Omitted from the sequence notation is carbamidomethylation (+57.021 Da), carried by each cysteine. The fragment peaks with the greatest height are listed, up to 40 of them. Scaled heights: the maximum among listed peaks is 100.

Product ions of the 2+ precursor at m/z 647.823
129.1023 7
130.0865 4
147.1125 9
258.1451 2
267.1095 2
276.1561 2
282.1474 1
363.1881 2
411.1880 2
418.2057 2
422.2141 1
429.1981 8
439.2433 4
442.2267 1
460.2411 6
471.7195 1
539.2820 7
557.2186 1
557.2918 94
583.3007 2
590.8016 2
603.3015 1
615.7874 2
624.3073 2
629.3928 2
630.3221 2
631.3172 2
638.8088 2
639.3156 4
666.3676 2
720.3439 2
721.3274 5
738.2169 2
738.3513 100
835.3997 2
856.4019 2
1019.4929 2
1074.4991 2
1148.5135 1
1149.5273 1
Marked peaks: y(1) +K (147.1125); y(2) +E (276.1561); y(3) +S (363.1881); y(4) +P (460.2411); y(5) +P (557.2918); y(8) +PSD (856.4019); y(11)++ +PAR (590.8016); b(4) (439.2433); b(7) +PSD (738.3513); b(8) +P (835.3997); b(8)++ (418.2057); b(10) +PS (1019.4929); b(11) +E (1148.5135); y(1)-H2O (129.1023); y(1)-NH3 (130.0865); y(2)-H2O (258.1451); y(4)-H2O (442.2267); y(5)-H2O (539.2820); b(4)-NH3 (422.2141); b(7)-H2O (720.3439); b(7)-NH3 (721.3274); parent-H2O++ (638.8088); parent-NH3++ (639.3156); int. PPSE (411.1880); int. PARPSD (624.3073)
Peptide: NPARPSDPPSEK (confident, 99%)
Modifications: none
Calculated monoisotopic mass: 1293.6313 Da
Matched intensity: 89%
Bond coverage: 7 of 11
From protein: Lipoxygenase (AXG93_223s1240, A0A176W5H8)
Taxon: Marchantia polymorpha
Precursor neutral mass: 1293.631 Da
Stretches of unproven order: P2-R4, P5-D7

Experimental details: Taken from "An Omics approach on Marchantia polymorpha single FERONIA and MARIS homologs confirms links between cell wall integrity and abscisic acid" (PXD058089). Biological source: Marchantia polymorpha. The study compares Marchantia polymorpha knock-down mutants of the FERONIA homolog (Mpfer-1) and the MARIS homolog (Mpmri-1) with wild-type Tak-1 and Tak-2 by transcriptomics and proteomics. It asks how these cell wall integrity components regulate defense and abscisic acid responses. Experimental condition: run type: fraction series; material: thallus with rhizoids; pooled conditions: Tak-1, Tak-2, Mpfer-1, Mpmri-1; extract: strong cation exchange fractionation; fraction: SCX fraction 7. Digested with trypsin. Peptides were fragmented with HCD and the spectra were recorded on Q Exactive Plus.